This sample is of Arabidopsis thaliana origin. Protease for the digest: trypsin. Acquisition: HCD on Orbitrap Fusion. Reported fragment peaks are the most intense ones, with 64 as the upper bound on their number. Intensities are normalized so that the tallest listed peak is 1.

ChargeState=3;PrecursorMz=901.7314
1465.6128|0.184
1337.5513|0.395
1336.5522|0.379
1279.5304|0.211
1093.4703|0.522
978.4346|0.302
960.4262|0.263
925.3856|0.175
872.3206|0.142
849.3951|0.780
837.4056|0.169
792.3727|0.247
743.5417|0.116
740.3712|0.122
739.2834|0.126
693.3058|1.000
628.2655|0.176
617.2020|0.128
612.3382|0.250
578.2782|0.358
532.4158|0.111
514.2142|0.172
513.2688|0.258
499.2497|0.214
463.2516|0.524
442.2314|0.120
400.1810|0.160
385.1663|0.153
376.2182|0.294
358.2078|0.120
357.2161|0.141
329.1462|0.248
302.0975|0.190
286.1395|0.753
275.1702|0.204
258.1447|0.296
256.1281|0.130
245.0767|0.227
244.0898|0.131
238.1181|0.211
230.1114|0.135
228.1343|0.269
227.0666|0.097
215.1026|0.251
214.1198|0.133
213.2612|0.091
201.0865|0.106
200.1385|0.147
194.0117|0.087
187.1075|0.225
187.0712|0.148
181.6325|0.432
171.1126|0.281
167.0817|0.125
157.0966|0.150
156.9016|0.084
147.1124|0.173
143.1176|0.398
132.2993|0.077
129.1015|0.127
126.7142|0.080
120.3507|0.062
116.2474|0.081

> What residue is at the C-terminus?
K, that is, lysine.

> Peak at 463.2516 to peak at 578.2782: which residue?
The spacing comes out at 115.0266. That corresponds to aspartate (D), residue mass 115.0269.

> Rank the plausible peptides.
AVDVNIGANPSAEEGGEDEGVDDSTQK - firm, 99%

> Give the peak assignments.
y1-H2O: 129.1015
a2: 143.1176
y1: 147.1124
internal-GV: 157.0966
b2: 171.1126
internal-EG: 187.0712
internal-VD-CO: 187.1075
internal-NI-CO: 200.1385
internal-AE: 201.0865
internal-VN: 214.1198
internal-VD: 215.1026
internal-ED-H2O: 227.0666
internal-NI: 228.1343
internal-TQ: 230.1114
internal-PSA-H2O: 238.1181
internal-ED: 245.0767
internal-PSA: 256.1281
a3: 258.1447
y2: 275.1702
b3: 286.1395
internal-GED: 302.0975
internal-DVN: 329.1462
y3-H2O: 358.2078
y3: 376.2182
internal-DVNI: 442.2314
y4: 463.2516
b5: 499.2497
internal-PSAEE: 514.2142
y5: 578.2782
b6: 612.3382
y6: 693.3058
y7: 792.3727
b9-NH3: 837.4056
y8: 849.3951
y18++: 925.3856
y9-H2O: 960.4262
y9: 978.4346
y10: 1093.4703
y12: 1279.5304
y13: 1336.5522
y13 13C: 1337.5513

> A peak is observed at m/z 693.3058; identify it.
m/z 693.3058, ion y6, the last 6 residues (DDSTQK), charge 1+.

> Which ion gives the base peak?
The identity of the m/z 693.3058 peak is y6: the last 6 residues (DDSTQK), charge 1+.

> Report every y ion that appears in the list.
y1, y2, y3, y4, y5, y6, y7, y8, y9, y10, y12, y13 and y18.

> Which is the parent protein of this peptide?
Translationally-controlled tumor protein 1 (TCTP1, P31265), residues 40 to 66.